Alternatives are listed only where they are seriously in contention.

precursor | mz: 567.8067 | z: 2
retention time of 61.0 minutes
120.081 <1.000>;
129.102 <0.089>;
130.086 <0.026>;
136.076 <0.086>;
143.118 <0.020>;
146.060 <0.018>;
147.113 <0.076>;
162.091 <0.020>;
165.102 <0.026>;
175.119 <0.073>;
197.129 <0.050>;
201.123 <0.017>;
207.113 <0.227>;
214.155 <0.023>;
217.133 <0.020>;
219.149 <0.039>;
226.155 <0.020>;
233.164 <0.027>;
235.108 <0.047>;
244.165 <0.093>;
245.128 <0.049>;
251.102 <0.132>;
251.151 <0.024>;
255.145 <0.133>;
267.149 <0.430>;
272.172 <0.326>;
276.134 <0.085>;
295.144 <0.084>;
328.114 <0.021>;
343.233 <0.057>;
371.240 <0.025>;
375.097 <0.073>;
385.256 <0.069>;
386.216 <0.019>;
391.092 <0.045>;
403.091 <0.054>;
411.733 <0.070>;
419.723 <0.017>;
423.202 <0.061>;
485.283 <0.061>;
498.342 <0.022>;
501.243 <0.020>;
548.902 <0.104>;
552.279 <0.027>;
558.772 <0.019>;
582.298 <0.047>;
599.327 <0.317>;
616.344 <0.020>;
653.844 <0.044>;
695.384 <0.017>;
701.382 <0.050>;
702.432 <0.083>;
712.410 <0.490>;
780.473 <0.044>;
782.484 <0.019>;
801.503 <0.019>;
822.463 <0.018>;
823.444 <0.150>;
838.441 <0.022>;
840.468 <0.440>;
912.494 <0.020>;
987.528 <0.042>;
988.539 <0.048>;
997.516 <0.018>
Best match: FFQLNNVPR
Match probability: 99%
Alternative assignments: none close
Modifications: none
Molecular formula: C53H79N15O13
Matched intensity: 65%
Source protein: Dolichyl-diphosphooligosaccharide--protein glycosyltransferase subunit 3 (OST3, P48439)
Residues: 126-134
Species: Saccharomyces cerevisiae
Precursor neutral mass: 1133.599 Da
Termini: one end was not made by the enzyme
Order taken from the database: none
Fragment matches:
mz,ion
175.119,y1
272.172,y2
371.240,y3
485.283,y4
599.327,y5
712.410,y6
840.468,y7
987.528,y8
295.144,b2
423.202,b3
255.145,y2-NH3
582.298,y5-NH3
695.384,y6-NH3
823.444,y7-NH3
267.149,a2
197.129,int(VP)
276.134,int(FQ)
120.081,F immonium
988.539,y8 13C

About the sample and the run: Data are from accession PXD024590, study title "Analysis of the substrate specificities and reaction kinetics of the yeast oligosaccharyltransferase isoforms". Origin (species): Saccharomyces cerevisiae. Recorded for this sample: strain: BY4742 derivative; material: purified oligosaccharyltransferase complex; genotype: OST3 complex only (ost6 deletion, OST3 overexpression, OST4-1D4 tag); extract: tryptic peptides, EndoH deglycosylated. Cleaved with trypsin. Which instrument and fragmentation? Q Exactive and HCD.